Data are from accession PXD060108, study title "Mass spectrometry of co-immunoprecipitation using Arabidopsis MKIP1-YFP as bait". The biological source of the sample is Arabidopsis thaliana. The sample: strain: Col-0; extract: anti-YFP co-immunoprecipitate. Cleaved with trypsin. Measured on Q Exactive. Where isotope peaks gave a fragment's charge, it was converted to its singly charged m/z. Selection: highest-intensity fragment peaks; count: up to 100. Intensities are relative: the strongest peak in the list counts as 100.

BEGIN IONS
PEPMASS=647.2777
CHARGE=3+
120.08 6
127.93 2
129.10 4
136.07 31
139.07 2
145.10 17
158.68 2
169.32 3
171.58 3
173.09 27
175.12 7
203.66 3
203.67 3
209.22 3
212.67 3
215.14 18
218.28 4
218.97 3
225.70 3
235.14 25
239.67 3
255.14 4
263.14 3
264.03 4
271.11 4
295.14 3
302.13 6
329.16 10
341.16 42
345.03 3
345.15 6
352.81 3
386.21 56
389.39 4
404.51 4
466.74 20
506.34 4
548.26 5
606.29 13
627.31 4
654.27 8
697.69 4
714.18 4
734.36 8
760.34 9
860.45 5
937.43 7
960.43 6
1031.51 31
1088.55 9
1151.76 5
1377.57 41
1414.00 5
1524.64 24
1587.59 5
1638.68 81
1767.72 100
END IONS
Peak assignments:
  120.08 imm F
  136.07 imm Y
  145.10 a2
  173.09 b2
  175.12 y1
  295.14 y6-NH3++
  302.13 b3
  386.21 y4
  606.29 y6
  734.36 y7
  1377.57 y13
  1524.64 y14
  1638.68 y15
  1767.72 y16
Shortlist: {"TAENFANYTGDQGYPGGR with a sodium ion in place of a proton (+21.982 Da); the site is not settled": 0.40}